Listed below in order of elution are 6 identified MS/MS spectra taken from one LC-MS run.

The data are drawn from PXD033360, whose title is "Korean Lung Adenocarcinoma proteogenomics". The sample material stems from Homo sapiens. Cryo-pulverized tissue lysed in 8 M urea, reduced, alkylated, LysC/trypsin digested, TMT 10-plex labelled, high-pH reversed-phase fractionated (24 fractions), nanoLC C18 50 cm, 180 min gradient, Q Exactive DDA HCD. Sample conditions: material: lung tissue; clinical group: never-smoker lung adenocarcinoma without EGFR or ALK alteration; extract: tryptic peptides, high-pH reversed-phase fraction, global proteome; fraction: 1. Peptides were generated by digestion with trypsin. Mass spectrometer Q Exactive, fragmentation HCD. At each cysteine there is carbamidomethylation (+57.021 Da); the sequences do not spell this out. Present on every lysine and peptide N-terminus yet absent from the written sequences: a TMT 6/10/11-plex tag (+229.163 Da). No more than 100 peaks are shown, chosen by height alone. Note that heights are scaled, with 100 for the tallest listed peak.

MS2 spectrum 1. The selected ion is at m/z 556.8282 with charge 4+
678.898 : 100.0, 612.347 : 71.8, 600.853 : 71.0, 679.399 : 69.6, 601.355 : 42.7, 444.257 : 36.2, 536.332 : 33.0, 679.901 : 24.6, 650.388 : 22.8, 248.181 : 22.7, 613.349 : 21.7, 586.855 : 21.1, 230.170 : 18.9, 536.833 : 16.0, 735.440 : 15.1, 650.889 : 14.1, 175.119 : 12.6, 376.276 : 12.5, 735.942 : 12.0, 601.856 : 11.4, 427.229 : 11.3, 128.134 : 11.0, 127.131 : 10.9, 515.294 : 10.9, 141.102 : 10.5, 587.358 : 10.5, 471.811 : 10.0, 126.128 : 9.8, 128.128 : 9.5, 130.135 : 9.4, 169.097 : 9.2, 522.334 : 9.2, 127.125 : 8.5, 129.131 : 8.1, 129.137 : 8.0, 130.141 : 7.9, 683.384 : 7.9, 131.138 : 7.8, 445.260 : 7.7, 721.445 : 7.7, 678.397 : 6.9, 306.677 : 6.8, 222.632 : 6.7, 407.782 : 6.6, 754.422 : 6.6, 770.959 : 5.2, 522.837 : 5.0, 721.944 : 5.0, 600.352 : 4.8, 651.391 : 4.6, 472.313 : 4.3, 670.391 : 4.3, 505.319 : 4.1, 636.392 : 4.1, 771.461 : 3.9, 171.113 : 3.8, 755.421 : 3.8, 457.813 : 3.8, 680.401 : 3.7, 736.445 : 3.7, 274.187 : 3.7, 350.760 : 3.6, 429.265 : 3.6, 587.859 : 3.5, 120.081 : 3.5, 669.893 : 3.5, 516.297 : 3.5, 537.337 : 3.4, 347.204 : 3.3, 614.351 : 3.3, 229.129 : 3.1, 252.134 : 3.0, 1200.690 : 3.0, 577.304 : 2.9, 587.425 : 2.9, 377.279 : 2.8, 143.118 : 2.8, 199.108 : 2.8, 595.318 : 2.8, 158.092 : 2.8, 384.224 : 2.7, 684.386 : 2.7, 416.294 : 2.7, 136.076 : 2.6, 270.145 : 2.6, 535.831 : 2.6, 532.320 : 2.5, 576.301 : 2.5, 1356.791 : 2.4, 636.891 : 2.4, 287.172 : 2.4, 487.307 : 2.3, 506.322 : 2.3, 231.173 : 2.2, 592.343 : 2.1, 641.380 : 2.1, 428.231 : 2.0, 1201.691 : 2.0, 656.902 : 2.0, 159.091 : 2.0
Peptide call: KINQEEVGLAAPAPTAR as its M+1 isotope (very high, 99%)
Peak annotations:
175.119 → y1
347.204 → y3
444.257 → y4
222.632 → y4++
515.294 → y5
612.347 → y6
306.677 → y6++
683.384 → y7
754.422 → y8
587.425 → b1
350.760 → b2++
407.782 → b3++
471.811 → b4++
536.332 → b5++
1200.690 → b6
600.853 → b6++
650.388 → b7++
1356.791 → b8
678.898 → b8++
735.440 → b9++
770.959 → b10++
158.092 → y1-NH3
229.129 → y2-NH3
427.229 → y4-NH3
595.318 → y6-NH3
592.343 → b6-NH3++
641.380 → b7-H2O++
669.893 → b8-H2O++
670.391 → b8-NH3++
141.102 → internal AP-CO
143.118 → internal GL-CO
169.097 → internal AP
171.113 → internal GL
199.108 → internal PT
252.134 → internal APT-H2O
270.145 → internal APT
230.170 → tag ion
126.128 → reporter
127.125 → reporter
127.131 → reporter
128.128 → reporter
128.134 → reporter
129.131 → reporter
129.137 → reporter
130.135 → reporter
130.141 → reporter
131.138 → reporter
231.173 → tag ion M+1
428.231 → y4-NH3 M+1
445.260 → y4 M+1
472.313 → b4++ M+1
516.297 → y5 M+1
536.833 → b5++ M+1
537.337 → b5++ M+2
601.355 → b6++ M+1
601.856 → b6++ M+2
613.349 → y6 M+1
614.351 → y6 M+2
650.889 → b7++ M+1
651.391 → b7++ M+2
679.399 → b8++ M+1
679.901 → b8++ M+2
680.401 → b8++ M+3
684.386 → y7 M+1
735.942 → b9++ M+1
736.445 → b9++ M+2
755.421 → y8 M+1
771.461 → b10++ M+1
1201.691 → b6 M+1

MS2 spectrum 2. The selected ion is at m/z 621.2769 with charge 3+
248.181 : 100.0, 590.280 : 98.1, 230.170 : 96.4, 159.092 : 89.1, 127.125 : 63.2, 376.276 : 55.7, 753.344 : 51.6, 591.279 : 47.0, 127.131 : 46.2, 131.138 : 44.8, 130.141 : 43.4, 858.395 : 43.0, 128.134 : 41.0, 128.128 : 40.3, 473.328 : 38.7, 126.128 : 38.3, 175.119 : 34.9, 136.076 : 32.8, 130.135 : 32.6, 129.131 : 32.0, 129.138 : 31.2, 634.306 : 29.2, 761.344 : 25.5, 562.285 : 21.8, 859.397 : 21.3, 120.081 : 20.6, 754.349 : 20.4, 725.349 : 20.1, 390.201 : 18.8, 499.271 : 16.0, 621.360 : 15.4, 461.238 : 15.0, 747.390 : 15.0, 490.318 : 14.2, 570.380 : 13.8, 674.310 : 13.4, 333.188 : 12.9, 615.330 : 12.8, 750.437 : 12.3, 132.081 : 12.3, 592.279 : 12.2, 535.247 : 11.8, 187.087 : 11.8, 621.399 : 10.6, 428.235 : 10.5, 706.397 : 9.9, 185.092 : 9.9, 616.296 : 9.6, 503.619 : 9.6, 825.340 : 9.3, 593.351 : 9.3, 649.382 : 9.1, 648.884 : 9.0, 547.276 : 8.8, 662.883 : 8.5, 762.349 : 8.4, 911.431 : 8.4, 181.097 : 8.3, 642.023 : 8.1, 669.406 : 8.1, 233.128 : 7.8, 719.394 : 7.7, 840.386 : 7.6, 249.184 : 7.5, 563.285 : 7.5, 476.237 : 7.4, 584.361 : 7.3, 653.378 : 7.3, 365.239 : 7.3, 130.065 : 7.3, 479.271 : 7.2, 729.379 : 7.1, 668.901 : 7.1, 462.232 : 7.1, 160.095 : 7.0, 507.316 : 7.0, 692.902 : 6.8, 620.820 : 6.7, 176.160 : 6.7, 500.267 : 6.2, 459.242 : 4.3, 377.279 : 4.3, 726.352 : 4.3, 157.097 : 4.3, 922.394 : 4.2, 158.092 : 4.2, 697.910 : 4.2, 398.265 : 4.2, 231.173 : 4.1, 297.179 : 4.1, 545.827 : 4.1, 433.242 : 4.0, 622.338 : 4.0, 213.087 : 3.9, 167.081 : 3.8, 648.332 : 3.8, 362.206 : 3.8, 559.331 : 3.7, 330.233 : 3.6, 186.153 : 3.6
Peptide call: CAEYWPSM[Oxidation]EEGTR as its M+1 isotope (very high, 99%)
Peak annotations:
175.119 → y1
333.188 → y3
462.232 → y4
825.340 → y7
922.394 → y8
390.201 → b1
461.238 → b2
590.280 → b3
753.344 → b4
158.092 → y1-NH3
674.310 → y6-CH4SO
761.344 → y7-CH4SO
858.395 → y8-CH4SO
362.206 → a1
433.242 → a2
562.285 → a3
725.349 → a4
136.076 → immonium Y
159.092 → immonium W
230.170 → tag ion
126.128 → reporter
127.125 → reporter
127.131 → reporter
128.128 → reporter
128.134 → reporter
129.131 → reporter
129.138 → reporter
130.135 → reporter
130.141 → reporter
131.138 → reporter
160.095 → immonium W M+1
231.173 → tag ion M+1
563.285 → a3 M+1
591.279 → b3 M+1
592.279 → b3 M+2
726.352 → a4 M+1
754.349 → b4 M+1
762.349 → y7-CH4SO M+1
859.397 → y8-CH4SO M+1

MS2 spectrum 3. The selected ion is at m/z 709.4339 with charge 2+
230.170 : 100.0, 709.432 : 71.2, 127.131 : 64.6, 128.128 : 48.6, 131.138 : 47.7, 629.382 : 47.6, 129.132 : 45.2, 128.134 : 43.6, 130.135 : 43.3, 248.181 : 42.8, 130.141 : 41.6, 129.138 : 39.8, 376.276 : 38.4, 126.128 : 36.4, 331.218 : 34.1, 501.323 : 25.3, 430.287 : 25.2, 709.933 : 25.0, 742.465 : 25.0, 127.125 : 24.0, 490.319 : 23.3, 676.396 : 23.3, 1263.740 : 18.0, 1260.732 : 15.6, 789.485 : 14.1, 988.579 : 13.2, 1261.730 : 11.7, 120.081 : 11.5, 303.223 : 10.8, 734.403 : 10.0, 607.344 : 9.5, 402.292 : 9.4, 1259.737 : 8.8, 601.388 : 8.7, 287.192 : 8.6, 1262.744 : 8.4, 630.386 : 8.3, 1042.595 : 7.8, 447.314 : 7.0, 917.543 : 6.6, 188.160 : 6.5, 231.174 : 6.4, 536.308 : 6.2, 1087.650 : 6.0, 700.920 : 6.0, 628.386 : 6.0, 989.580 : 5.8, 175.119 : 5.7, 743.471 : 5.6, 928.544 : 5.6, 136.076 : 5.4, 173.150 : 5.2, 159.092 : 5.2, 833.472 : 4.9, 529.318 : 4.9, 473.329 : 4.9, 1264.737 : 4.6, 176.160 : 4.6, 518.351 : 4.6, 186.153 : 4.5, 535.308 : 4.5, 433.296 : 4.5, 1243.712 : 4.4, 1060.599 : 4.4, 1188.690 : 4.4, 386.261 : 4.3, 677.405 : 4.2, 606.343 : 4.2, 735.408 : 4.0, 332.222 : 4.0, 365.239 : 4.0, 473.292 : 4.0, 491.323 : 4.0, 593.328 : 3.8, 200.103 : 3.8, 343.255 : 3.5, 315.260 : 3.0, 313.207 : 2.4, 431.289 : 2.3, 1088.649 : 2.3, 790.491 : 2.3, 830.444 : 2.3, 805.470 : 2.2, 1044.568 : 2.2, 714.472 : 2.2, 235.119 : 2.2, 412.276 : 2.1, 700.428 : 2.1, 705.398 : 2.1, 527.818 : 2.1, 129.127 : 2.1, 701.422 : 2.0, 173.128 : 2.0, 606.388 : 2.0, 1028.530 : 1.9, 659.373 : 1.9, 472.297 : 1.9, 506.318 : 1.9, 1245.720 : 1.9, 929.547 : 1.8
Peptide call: TVAQLWNK (very high, 99%)
Peak annotations:
376.276 → y1
490.319 → y2
676.396 → y3
789.485 → y4
917.543 → y5
988.579 → y6
1087.650 → y7
331.218 → b1
430.287 → b2
501.323 → b3
629.382 → b4
742.465 → b5
928.544 → b6
1042.595 → b7
473.292 → y2-NH3
659.373 → y3-NH3
412.276 → b2-H2O
303.223 → a1
402.292 → a2
473.329 → a3
601.388 → a4
714.472 → a5
700.428 → precursor-H2O++
700.920 → precursor-NH3++
709.432 → precursor++
200.103 → internal AQ
159.092 → immonium W
230.170 → tag ion
126.128 → reporter
127.125 → reporter
127.131 → reporter
128.128 → reporter
128.134 → reporter
129.127 → reporter
129.132 → reporter
129.138 → reporter
130.135 → reporter
130.141 → reporter
131.138 → reporter
231.174 → tag ion M+1
332.222 → b1 M+1
431.289 → b2 M+1
491.323 → y2 M+1
630.386 → b4 M+1
677.405 → y3 M+1
701.422 → precursor-NH3++ M+1
709.933 → precursor++ M+1
743.471 → b5 M+1
790.491 → y4 M+1
929.547 → b6 M+1
989.580 → y6 M+1
1088.649 → y7 M+1

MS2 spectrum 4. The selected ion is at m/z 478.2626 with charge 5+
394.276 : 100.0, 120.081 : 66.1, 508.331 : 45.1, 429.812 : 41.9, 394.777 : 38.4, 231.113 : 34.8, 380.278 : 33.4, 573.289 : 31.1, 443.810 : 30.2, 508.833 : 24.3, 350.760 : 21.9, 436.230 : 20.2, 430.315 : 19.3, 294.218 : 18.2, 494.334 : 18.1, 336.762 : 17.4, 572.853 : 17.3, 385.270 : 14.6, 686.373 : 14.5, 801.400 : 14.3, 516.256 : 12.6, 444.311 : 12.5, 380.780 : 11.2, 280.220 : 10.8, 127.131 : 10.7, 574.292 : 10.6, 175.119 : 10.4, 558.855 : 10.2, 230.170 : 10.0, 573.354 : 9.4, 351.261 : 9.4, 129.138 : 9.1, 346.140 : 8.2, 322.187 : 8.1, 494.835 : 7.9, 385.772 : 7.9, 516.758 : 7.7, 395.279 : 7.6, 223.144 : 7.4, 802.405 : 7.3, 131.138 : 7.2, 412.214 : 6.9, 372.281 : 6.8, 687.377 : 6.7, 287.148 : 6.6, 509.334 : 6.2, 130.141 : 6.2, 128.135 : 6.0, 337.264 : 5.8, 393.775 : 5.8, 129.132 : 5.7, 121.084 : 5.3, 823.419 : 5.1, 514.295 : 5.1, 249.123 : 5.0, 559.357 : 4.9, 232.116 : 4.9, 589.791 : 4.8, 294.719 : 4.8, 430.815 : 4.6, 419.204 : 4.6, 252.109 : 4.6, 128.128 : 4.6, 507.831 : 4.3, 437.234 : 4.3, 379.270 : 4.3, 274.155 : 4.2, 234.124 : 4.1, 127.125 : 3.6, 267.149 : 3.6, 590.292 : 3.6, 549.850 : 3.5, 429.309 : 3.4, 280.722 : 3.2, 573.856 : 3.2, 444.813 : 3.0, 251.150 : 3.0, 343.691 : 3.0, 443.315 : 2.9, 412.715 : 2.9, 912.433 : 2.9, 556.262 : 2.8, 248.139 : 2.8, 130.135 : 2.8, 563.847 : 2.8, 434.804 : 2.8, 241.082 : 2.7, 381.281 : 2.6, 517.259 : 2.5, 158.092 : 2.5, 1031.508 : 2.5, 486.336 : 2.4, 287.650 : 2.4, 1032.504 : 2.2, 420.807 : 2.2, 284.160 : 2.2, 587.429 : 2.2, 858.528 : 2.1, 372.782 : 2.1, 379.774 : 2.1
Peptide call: KLSVEEFFM[Oxidation]DLHNFR as its M+1 isotope (high, 90%)
Peak annotations:
175.119 → y1
322.187 → y2
436.230 → y3
573.289 → y4
287.148 → y4++
686.373 → y5
343.691 → y5++
801.400 → y6
587.429 → b1
294.218 → b1++
350.760 → b2++
394.276 → b3++
443.810 → b4++
508.331 → b5++
572.853 → b6++
158.092 → y1-NH3
419.204 → y3-NH3
556.262 → y4-NH3
1031.508 → y8-CH4SO
385.270 → b3-H2O++
434.804 → b4-H2O++
563.847 → b6-H2O++
251.150 → internal LH
252.109 → internal HN
120.081 → immonium F
230.170 → tag ion
127.125 → reporter
127.131 → reporter
128.128 → reporter
128.135 → reporter
129.132 → reporter
129.138 → reporter
130.135 → reporter
130.141 → reporter
131.138 → reporter
121.084 → immonium F M+1
287.650 → y4++ M+1
294.719 → b1++ M+1
351.261 → b2++ M+1
385.772 → b3-H2O++ M+1
394.777 → b3++ M+1
395.279 → b3++ M+2
437.234 → y3 M+1
444.311 → b4++ M+1
444.813 → b4++ M+2
508.833 → b5++ M+1
509.334 → b5++ M+2
573.354 → b6++ M+1
573.856 → b6++ M+2
574.292 → y4 M+1
687.377 → y5 M+1
802.405 → y6 M+1
1032.504 → y8-CH4SO M+1

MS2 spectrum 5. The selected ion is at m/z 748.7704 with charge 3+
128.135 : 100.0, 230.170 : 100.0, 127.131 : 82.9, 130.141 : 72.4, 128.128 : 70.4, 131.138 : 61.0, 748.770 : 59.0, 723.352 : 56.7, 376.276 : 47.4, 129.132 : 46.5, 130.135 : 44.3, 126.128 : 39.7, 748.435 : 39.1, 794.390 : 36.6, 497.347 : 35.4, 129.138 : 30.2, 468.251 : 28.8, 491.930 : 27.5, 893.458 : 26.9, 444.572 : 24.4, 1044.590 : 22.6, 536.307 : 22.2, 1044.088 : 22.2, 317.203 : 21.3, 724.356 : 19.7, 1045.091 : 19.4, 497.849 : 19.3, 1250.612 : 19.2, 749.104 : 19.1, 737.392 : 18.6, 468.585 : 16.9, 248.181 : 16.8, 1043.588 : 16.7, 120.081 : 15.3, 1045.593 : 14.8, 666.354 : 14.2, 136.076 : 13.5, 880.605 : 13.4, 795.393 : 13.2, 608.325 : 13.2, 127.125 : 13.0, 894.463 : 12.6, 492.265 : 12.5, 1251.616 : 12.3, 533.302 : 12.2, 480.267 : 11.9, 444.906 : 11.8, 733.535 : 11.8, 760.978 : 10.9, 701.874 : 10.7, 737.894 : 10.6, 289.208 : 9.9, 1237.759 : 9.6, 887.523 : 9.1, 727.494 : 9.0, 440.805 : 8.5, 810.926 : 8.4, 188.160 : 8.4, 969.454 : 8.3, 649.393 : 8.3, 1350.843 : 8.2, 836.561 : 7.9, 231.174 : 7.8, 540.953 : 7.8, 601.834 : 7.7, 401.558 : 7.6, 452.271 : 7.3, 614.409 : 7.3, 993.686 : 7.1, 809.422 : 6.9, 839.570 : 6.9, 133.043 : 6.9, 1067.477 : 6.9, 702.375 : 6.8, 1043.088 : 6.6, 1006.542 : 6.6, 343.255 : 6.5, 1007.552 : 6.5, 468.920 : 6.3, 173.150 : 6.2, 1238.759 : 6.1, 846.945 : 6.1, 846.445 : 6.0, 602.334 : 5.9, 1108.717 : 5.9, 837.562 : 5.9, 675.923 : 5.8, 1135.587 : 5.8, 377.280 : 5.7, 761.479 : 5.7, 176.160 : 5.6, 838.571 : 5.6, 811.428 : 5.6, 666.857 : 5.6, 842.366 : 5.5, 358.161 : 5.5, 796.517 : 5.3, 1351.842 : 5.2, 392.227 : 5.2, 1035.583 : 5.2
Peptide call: SYQDAVLEDIFKK as its M+1 isotope (very high, 99%)
Peak annotations:
376.276 → y1
733.535 → y2
880.605 → y3
440.805 → y3++
993.686 → y4
497.347 → y4++
1108.717 → y5
1237.759 → y6
1350.843 → y7
675.923 → y7++
760.978 → y9++
317.203 → b1
480.267 → b2
608.325 → b3
723.352 → b4
794.390 → b5
893.458 → b6
1006.542 → b7
1135.587 → b8
1250.612 → b9
289.208 → a1
452.271 → a2
748.435 → precursor+++
358.161 → internal LED
120.081 → immonium F
136.076 → immonium Y
230.170 → tag ion
126.128 → reporter
127.125 → reporter
127.131 → reporter
128.128 → reporter
128.135 → reporter
129.132 → reporter
129.138 → reporter
130.135 → reporter
130.141 → reporter
131.138 → reporter
231.174 → tag ion M+1
377.280 → y1 M+1
497.849 → y4++ M+1
724.356 → b4 M+1
748.770 → precursor+++ M+1
749.104 → precursor+++ M+2
761.479 → y9++ M+1
795.393 → b5 M+1
894.463 → b6 M+1
1007.552 → b7 M+1
1238.759 → y6 M+1
1251.616 → b9 M+1
1351.842 → y7 M+1

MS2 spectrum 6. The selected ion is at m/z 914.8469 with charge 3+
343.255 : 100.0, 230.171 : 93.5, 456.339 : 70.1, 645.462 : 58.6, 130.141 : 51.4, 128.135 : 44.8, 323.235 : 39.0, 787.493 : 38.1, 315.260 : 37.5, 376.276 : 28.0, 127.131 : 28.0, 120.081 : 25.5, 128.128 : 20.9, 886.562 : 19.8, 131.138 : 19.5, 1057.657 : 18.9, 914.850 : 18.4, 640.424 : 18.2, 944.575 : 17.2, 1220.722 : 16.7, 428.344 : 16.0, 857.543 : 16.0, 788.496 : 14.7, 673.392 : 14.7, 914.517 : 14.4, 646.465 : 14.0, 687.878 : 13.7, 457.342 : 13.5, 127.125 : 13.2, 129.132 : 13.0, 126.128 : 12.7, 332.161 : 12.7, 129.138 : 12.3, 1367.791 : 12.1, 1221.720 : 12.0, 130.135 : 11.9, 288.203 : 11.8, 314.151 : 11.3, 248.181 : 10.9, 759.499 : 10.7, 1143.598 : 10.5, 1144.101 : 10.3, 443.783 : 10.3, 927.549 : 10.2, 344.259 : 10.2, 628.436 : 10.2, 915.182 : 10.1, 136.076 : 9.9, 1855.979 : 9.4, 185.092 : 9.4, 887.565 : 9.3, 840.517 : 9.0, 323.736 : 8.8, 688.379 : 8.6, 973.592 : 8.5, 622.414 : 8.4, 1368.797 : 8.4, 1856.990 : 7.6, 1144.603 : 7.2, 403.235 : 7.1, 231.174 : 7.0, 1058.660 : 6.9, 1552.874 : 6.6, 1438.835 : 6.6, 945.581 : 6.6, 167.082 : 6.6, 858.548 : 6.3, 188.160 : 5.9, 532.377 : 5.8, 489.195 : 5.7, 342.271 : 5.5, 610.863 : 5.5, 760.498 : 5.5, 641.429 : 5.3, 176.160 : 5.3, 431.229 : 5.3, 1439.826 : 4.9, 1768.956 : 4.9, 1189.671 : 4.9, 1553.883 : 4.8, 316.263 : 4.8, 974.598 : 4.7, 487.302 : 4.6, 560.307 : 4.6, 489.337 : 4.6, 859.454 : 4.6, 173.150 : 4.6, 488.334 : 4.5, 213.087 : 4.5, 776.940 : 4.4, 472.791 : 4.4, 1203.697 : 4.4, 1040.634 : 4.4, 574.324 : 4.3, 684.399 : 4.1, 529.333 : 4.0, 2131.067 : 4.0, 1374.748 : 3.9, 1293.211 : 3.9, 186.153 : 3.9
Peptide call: LLPSFVSSENAFYLSPDIRK as its M+1 isotope (very high, 99%)
Peak annotations:
376.276 → y1
532.377 → y2
645.462 → y3
323.235 → y3++
857.543 → y5
944.575 → y6
472.791 → y6++
1057.657 → y7
529.333 → y7++
1220.722 → y8
610.863 → y8++
1367.791 → y9
684.399 → y9++
1438.835 → y10
1552.874 → y11
776.940 → y11++
1768.956 → y13
1855.979 → y14
1143.598 → y18++
343.255 → b1
456.339 → b2
640.424 → b4
787.493 → b5
886.562 → b6
973.592 → b7
1189.671 → b9
1374.748 → b11
628.436 → y3-NH3
840.517 → y5-NH3
927.549 → y6-NH3
1040.634 → y7-NH3
1203.697 → y8-NH3
622.414 → b4-H2O
315.260 → a1
428.344 → a2
759.499 → a5
914.517 → precursor+++
167.082 → internal PS-H2O
185.092 → internal PS
213.087 → internal PD
314.151 → internal PSF-H2O
332.161 → internal PSF
431.229 → internal PSFV
120.081 → immonium F
136.076 → immonium Y
230.171 → tag ion
126.128 → reporter
127.125 → reporter
127.131 → reporter
128.128 → reporter
128.135 → reporter
129.132 → reporter
129.138 → reporter
130.135 → reporter
130.141 → reporter
131.138 → reporter
231.174 → tag ion M+1
316.263 → a1 M+1
323.736 → y3++ M+1
344.259 → b1 M+1
457.342 → b2 M+1
641.429 → b4 M+1
646.465 → y3 M+1
760.498 → a5 M+1
788.496 → b5 M+1
858.548 → y5 M+1
887.565 → b6 M+1
914.850 → precursor+++ M+1
915.182 → precursor+++ M+2
945.581 → y6 M+1
974.598 → b7 M+1
1058.660 → y7 M+1
1144.101 → y18++ M+1
1144.603 → y18++ M+2
1221.720 → y8 M+1
1368.797 → y9 M+1
1439.826 → y10 M+1
1553.883 → y11 M+1
1856.990 → y14 M+1